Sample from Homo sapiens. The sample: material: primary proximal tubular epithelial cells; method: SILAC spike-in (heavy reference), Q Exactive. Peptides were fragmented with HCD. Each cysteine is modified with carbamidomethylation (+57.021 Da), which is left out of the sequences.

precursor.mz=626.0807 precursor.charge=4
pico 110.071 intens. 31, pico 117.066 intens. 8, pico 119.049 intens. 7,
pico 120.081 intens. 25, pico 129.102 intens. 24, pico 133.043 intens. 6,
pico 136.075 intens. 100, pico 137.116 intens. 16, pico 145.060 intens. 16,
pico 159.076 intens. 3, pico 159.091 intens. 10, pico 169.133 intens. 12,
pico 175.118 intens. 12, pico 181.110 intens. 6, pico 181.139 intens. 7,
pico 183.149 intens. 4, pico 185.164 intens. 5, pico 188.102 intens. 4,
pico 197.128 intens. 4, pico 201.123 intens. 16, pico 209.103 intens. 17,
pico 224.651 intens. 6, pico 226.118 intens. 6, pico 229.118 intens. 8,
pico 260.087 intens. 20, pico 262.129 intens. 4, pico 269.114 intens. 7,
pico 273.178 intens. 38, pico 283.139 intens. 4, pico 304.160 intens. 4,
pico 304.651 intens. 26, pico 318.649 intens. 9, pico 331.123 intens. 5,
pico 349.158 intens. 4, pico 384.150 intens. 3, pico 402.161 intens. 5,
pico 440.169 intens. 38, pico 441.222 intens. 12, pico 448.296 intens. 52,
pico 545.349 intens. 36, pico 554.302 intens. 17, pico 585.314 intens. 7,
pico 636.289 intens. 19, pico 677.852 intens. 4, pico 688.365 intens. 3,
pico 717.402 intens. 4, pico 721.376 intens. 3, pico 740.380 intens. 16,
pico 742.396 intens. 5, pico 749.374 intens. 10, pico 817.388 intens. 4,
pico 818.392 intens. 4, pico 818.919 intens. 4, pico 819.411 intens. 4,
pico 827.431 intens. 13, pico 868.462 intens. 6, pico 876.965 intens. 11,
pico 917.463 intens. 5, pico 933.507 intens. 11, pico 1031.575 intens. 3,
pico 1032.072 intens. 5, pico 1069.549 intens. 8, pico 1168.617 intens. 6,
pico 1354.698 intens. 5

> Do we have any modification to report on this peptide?
Modifications to report: none.

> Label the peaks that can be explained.
- 175.12: y1
- 304.16: y2
- 441.22: y3
- 554.30: y4
- 740.38: y5
- 1069.55: y8
- 1168.62: y9
- 1354.70: y10
- 677.85: y10²⁺
- 827.43: y13²⁺
- 876.97: y14²⁺
- 933.51: y15²⁺
- 1031.58: y17²⁺
- 209.10: b2
- 440.17: b4
- 269.11: b5²⁺
- 636.29: b6
- 318.65: b6²⁺
- 749.37: b7
- 818.92: y13-NH3²⁺
- 262.13: b3-H2O
- 181.11: a2
- 721.38: a7
- 110.07: imm(H)
- 133.04: imm(C(cam))
- 159.09: imm(W)
- 1032.07: y17²⁺ isotope

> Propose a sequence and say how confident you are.
HAACPVLVGNKWVSNKWLHER, probability 99%

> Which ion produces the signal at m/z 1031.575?
Peak at m/z 1031.575, assigned y17²⁺: the last 17 residues (PVLVGNKWVSNKWLHER), charge 2+.

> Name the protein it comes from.
Prolyl 4-hydroxylase subunit alpha-1 (P4HA1, P13674), residues 500 to 520.

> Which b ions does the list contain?
b2, b4, b5, b6 and b7.